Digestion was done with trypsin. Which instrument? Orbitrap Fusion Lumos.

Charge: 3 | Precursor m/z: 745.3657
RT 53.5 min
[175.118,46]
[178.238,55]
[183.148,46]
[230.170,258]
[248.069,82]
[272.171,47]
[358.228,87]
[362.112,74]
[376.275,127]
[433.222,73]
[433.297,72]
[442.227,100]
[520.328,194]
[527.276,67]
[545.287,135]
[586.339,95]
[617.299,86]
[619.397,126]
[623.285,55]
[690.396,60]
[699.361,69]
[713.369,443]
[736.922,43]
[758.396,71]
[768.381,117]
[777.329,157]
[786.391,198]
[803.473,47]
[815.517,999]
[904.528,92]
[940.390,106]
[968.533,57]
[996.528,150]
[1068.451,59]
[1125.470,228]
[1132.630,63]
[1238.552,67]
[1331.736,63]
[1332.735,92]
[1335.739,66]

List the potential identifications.
(tmt)-NGGSPGSPLIGQYC(cam)GSSNPR (firm, 99%)

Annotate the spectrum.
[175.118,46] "y1"
[178.238,55] "?"
[183.148,46] "?"
[230.170,258] "intact tag"
[248.069,82] "?"
[272.171,47] "y2"
[358.228,87] "?"
[362.112,74] "?"
[376.275,127] "?"
[433.222,73] "?"
[433.297,72] "?"
[442.227,100] "?"
[520.328,194] "?"
[527.276,67] "b4-H2O"
[545.287,135] "b4"
[586.339,95] "?"
[617.299,86] "y6"
[619.397,126] "?"
[623.285,55] "?"
[690.396,60] "?"
[699.361,69] "b6"
[713.369,443] "?"
[736.922,43] "?"
[758.396,71] "a7"
[768.381,117] "?"
[777.329,157] "y7"
[786.391,198] "b7"
[803.473,47] "?"
[815.517,999] "?"
[904.528,92] "?"
[940.390,106] "y8"
[968.533,57] "a9"
[996.528,150] "b9"
[1068.451,59] "y9"
[1125.470,228] "y10"
[1132.630,63] "?"
[1238.552,67] "y11"
[1331.736,63] "?"
[1332.735,92] "?"
[1335.739,66] "?"

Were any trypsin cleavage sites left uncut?
None.

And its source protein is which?
Cubilin (CUBN, A0ABI7YTC7), residues 2748 to 2767.

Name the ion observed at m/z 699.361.
That's b6 at m/z 699.361, in other words the first 6 residues (NGGSPG), charge 1+.